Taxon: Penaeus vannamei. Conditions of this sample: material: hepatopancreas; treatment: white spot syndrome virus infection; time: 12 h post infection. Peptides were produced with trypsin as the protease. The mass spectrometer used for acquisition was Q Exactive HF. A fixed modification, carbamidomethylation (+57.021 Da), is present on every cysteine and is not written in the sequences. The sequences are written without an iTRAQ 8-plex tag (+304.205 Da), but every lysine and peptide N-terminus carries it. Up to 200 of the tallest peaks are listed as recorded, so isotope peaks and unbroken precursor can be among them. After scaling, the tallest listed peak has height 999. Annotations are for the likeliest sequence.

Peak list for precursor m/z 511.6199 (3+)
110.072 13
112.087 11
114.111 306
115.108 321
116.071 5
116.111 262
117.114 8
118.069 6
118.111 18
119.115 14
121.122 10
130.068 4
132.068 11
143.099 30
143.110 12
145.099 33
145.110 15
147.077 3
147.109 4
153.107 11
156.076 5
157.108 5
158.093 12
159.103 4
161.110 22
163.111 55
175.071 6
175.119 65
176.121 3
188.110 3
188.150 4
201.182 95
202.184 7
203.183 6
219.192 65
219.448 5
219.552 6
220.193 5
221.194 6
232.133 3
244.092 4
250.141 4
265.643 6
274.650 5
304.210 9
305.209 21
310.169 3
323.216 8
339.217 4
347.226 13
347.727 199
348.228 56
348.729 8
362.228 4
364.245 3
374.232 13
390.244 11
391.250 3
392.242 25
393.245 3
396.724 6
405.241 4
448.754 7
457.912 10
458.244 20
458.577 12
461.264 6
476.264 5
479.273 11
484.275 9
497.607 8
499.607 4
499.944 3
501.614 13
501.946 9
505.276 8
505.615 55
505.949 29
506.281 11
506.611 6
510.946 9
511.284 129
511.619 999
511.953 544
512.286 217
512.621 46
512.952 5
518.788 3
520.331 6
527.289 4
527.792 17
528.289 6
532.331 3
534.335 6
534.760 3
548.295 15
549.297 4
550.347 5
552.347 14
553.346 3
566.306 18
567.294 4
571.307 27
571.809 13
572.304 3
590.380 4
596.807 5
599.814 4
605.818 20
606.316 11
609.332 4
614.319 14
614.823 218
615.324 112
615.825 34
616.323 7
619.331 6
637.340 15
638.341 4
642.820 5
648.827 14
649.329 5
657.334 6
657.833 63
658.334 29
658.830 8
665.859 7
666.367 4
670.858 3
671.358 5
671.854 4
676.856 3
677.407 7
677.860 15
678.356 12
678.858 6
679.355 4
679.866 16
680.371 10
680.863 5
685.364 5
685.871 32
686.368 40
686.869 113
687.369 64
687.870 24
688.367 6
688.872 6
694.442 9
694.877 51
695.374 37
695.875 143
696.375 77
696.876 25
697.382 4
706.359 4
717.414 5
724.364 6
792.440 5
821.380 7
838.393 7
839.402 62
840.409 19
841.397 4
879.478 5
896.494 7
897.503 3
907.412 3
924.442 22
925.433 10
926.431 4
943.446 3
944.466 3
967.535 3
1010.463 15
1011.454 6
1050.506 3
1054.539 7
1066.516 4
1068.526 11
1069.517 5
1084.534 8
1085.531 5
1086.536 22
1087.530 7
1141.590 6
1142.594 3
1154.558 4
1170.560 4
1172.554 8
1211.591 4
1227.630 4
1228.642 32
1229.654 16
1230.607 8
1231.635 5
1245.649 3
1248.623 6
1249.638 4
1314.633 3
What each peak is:
mz,ion
175.119,y1+
304.210,y2++
694.442,y3+
347.727,y3++
405.241,y4++
896.494,y5+
448.754,y5++
967.535,y6+
484.275,y6++
527.792,y7++
1141.590,y8+
571.307,y8++
392.242,b1+
479.273,b2+
566.306,b3+
637.340,b4+
724.364,b5+
839.402,b6+
679.866,b8++
157.108,y1-H2O+
158.093,y1-NH3+
590.380,y2-NH3+
677.407,y3-NH3+
339.217,y3-NH3++
792.440,y4-NH3+
396.724,y4-NH3++
879.478,y5-NH3+
518.788,y7-H2O++
461.264,b2-H2O+
548.295,b3-H2O+
619.331,b4-H2O+
706.359,b5-H2O+
821.380,b6-H2O+
670.858,b8-H2O++
671.358,b8-NH3++
364.245,a1+
696.375,a5+
505.615,parent-H2O+++
511.619,parent+++
112.087,immonium R-NH3
305.209,intact tag
114.111,reporter ion
115.108,reporter ion
116.111,reporter ion
117.114,reporter ion
118.111,reporter ion
119.115,reporter ion
121.122,reporter ion
176.121,y1+ isotope
348.228,y3++ isotope
348.729,y3++ 2nd isotope
393.245,b1+ isotope
505.949,parent-H2O+++ isotope
506.281,parent-H2O+++ 2nd isotope
506.611,parent-H2O+++ 3rd isotope
511.953,parent+++ isotope
512.286,parent+++ 2nd isotope
512.621,parent+++ 3rd isotope
528.289,y7++ isotope
549.297,b3-H2O+ isotope
571.809,y8++ isotope
638.341,b4+ isotope
680.371,b8++ isotope
697.382,a5+ isotope
840.409,b6+ isotope
897.503,y5+ isotope
1142.594,y8+ isotope
Matches:
1. SSSASDSKR (99%)
Mods: only the fixed ones; Chemical formula: C48[13C]14H109N19[15N]2O23; Cleavages seen: 8 of 8; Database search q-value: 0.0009; Taxon: Penaeus vannamei; Observed mass: 1531.838 Da